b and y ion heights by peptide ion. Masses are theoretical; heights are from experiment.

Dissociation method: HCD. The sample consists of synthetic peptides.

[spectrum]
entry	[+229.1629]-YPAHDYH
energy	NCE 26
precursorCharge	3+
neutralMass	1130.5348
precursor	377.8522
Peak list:
156.077: 42 [y1]
286.117: 26 [y4++]
319.140: 21 [y2]
349.695: 7 [b4++]
370.162: 4 [y6++]
393.234: 100 [b1]
407.208: 25 [b5++]
434.167: 27 [y3]
490.286: 12 [b2]
561.323: 67 [b3]
571.226: 16 [y4]
642.263: 7 [y5]

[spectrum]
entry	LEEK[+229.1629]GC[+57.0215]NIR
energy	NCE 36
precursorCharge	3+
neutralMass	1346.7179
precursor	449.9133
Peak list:
175.119: 37 [y1]
243.134: 24 [b2]
288.203: 6 [y2]
402.246: 9 [y3]
488.782: 39 [y6++]
553.303: 100 [y7++]
562.277: 7 [y4]
617.824: 77 [y8++]
619.298: 35 [y5]

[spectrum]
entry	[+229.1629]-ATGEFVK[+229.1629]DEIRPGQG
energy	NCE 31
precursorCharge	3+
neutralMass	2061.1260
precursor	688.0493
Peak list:
358.172: 33 [y4]
627.357: 67 [y6]
653.874: 100 [b8++]
718.395: 67 [b9++]

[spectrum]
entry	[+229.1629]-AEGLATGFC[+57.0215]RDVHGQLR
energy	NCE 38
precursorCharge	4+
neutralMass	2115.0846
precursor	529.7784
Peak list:
175.119: 20 [y1]
288.203: 4 [y2]
301.207: 14 [b1]
305.675: 20 [y5++]
355.209: 3 [y6++]
416.262: 4 [y3]
430.250: 32 [b2]
473.283: 45 [y4]
487.271: 100 [b3]
490.773: 2 [y8++]
570.788: 5 [y9++]
600.355: 46 [b4]
610.342: 17 [y5]
644.322: 5 [y10++]
646.835: 2 [b10++]
671.393: 14 [b5]
672.833: 24 [y11++]
704.348: 19 [b11++]
709.410: 12 [y6]
723.357: 18 [y12++]
753.882: 1 [b12++]
758.875: 11 [y13++]
772.440: 1 [b6]
824.437: 8 [y7]
829.462: 2 [b7]

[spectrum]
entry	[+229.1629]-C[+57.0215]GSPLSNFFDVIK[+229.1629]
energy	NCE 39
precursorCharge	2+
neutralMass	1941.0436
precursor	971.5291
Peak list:
376.276: 100 [y1]
390.201: 37 [b1]
447.222: 24 [b2]
489.360: 43 [y2]
534.254: 72 [b3]
588.428: 63 [y3]
631.307: 2 [b4]
703.455: 19 [y4]
704.906: 2 [y10++]
744.391: 25 [b5]
831.423: 13 [b6]
850.524: 13 [y5]
945.466: 20 [b7]
997.592: 8 [y6]
1092.535: 9 [b8]
1111.635: 6 [y7]
1198.667: 8 [y8]
1239.603: 4 [b9]
1311.751: 1 [y9]
1354.630: 26 [b10]
1408.804: 11 [y10]
1453.698: 7 [b11]
1552.857: 3 [y12]
1566.782: 3 [b12]

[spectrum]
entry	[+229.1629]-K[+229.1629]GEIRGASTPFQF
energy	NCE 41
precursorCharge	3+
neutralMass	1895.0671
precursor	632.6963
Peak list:
166.086: 86 [y1]
294.145: 14 [y2]
387.250: 24 [b3++]
443.792: 14 [b4++]
521.842: 29 [b5++]
550.353: 8 [b6++]
585.872: 10 [b7++]
587.428: 8 [b1]
629.388: 56 [b8++]
679.911: 100 [b9++]
728.438: 24 [b10++]
773.492: 31 [b3]
801.972: 34 [b11++]
886.576: 5 [b4]

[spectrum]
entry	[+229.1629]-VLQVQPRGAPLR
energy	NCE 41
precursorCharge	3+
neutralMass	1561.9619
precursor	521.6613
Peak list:
175.119: 100 [y1]
288.203: 3 [y2]
329.239: 41 [b1]
383.738: 9 [y7++]
385.256: 14 [y3]
442.323: 57 [b2]
447.767: 3 [y8++]
456.293: 5 [y4]
497.301: 5 [y9++]
513.314: 32 [y5]
525.835: 7 [b7++]
554.345: 12 [b8++]
561.331: 9 [y10++]
570.381: 98 [b3]
589.864: 55 [b9++]
617.873: 26 [y11++]
638.390: 11 [b10++]
669.450: 28 [b4]
694.932: 15 [b11++]
766.468: 3 [y7]
797.508: 15 [b5]
894.527: 3 [y8]
993.595: 4 [y9]
1121.654: 2 [y10]
1178.721: 1 [b9]
1234.738: 3 [y11]

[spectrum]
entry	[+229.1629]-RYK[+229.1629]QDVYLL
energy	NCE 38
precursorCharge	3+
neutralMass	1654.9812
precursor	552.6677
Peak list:
132.102: 16 [y1]
245.186: 16 [y2]
453.800: 2 [b3++]
517.829: 2 [b4++]
575.343: 100 [b5++]
624.877: 42 [b6++]
706.409: 47 [b7++]
762.951: 5 [b8++]

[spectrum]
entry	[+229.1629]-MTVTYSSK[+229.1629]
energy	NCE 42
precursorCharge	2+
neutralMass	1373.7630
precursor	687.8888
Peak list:
361.211: 100 [b1]
376.276: 43 [y1]
462.258: 91 [b2]
463.308: 33 [y2]
550.340: 41 [y3]
561.327: 40 [b3]
662.374: 37 [b4]
713.403: 25 [y4]
814.451: 28 [y5]
825.438: 10 [b5]
912.470: 8 [b6]
913.519: 12 [y6]
999.502: 2 [b7]
1014.567: 12 [y7]

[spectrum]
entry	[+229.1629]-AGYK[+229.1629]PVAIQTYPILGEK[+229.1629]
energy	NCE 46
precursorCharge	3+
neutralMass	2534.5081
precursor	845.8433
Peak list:
301.207: 28 [b1]
358.229: 31 [b2]
376.276: 61 [y1]
439.779: 61 [b4++]
488.305: 12 [b5++]
505.318: 16 [y2]
521.292: 35 [b3]
537.839: 91 [b6++]
562.340: 64 [y3]
573.358: 100 [b7++]
629.900: 28 [b8++]
675.424: 54 [y4]
693.929: 20 [b9++]
731.429: 1 [y11++]
744.453: 3 [b10++]
788.508: 10 [y5]
878.550: 25 [b4]
885.561: 21 [y6]
975.603: 4 [b5]
987.595: 4 [b14++]
1048.624: 2 [y7]
1074.671: 10 [b6]
1145.708: 9 [b7]
1258.792: 2 [b8]
1386.851: 1 [b9]

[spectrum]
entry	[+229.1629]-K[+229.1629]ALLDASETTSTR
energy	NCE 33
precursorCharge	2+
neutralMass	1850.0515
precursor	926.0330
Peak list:
175.119: 22 [y1]
276.167: 4 [y2]
464.246: 4 [y4]
535.852: 4 [b6++]
565.294: 23 [y5]
587.428: 37 [b1]
643.890: 7 [b8++]
658.465: 14 [b2]
694.414: 10 [b9++]
744.937: 6 [b10++]
771.549: 11 [b3]
788.453: 5 [b11++]
838.977: 7 [b12++]
852.406: 100 [y8]
884.633: 6 [b4]
967.433: 14 [y9]
999.660: 85 [b5]
1080.517: 10 [y10]
1193.601: 10 [y11]
1264.638: 19 [y12]
1286.772: 12 [b8]